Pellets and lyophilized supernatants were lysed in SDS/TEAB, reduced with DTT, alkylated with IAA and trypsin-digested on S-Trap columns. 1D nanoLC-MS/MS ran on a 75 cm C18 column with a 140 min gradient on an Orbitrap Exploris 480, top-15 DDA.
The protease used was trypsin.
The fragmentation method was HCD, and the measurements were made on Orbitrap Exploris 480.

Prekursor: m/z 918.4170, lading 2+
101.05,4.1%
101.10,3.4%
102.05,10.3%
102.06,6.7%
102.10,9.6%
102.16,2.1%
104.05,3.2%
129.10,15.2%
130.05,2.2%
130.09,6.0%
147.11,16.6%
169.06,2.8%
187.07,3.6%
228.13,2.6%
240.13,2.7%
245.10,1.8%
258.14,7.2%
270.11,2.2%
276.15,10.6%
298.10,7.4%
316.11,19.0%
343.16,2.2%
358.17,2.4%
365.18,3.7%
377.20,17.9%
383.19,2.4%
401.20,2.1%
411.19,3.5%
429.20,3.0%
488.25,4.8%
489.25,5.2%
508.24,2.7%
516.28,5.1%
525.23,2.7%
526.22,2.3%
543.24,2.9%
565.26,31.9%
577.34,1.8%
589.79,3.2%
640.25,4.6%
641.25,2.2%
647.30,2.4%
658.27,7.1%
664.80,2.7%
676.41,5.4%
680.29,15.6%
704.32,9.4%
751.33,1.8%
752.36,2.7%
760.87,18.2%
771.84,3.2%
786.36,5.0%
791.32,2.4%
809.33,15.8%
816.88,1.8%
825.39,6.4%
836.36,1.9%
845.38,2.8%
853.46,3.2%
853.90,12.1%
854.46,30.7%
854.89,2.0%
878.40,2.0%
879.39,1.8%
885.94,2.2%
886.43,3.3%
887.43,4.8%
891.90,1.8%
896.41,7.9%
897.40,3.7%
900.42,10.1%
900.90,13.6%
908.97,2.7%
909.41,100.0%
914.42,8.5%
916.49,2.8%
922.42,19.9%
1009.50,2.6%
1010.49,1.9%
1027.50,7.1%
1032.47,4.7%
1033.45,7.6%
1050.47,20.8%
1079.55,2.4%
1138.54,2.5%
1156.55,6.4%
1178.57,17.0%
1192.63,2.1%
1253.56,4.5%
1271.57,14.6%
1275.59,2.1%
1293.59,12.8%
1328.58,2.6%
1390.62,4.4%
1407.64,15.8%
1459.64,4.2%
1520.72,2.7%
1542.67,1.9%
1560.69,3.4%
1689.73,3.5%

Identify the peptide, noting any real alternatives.
EGELNDKQLEDGMTEK (99%)

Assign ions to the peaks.
y(1) +K at 147.11 | y(2) +E at 276.15 | y(3) +T at 377.20 | y(4) +M at 508.24 | y(5) +G at 565.26 | y(6) +D at 680.29 | y(7) +E at 809.33 | y(8) +L at 922.42 | y(9) +Q at 1050.47 | y(10) +K at 1178.57 | y(10) 2+ at 589.79 | y(11) +D at 1293.59 | y(11) 2+ at 647.30 | y(12) +N at 1407.64 | y(12) 2+ at 704.32 | y(13) +L at 1520.72 | y(13) 2+ at 760.87 | y(14) 2+ +E at 825.39 | y(15) 2+ +G at 853.90 | b(2) +EG at 187.07 | b(3) +E at 316.11 | b(4) +L at 429.20 | b(5) +N at 543.24 | b(6) +D at 658.27 | b(7) +K at 786.36 | b(8) +Q at 914.42 | b(9) +L at 1027.50 | b(10) +E at 1156.55 | b(11) +D at 1271.57 | b(12) +G at 1328.58 | b(12) 2+ at 664.80 | b(13) +M at 1459.64 | b(14) +T at 1560.69 | b(15) +E at 1689.73 | y(1)-H2O at 129.10 | y(1)-NH3 at 130.09 | y(2)-H2O at 258.14 | y(7)-H2O at 791.32 | y(9)-H2O at 1032.47 | y(9)-NH3 at 1033.45 | y(11)-H2O at 1275.59 | y(12)-NH3 at 1390.62 | y(13)-NH3 2+ at 752.36 | b(2)-H2O at 169.06 | b(3)-H2O at 298.10 | b(4)-H2O at 411.19 | b(5)-H2O at 525.23 | b(5)-NH3 at 526.22 | b(6)-H2O at 640.25 | b(8)-H2O at 896.41 | b(8)-NH3 at 897.40 | b(9)-H2O at 1009.50 | b(9)-NH3 at 1010.49 | b(10)-H2O at 1138.54 | b(11)-H2O at 1253.56 | b(14)-H2O at 1542.67 | b(14)-H2O 2+ at 771.84 | b(15)-H2O 2+ at 836.36 | a(1) at 102.06 | a(4) at 401.20 | prec-H2O 2+ at 909.41 | internal LN at 228.13 | internal LND at 343.16 | internal NDK at 358.17 | immonium M at 104.05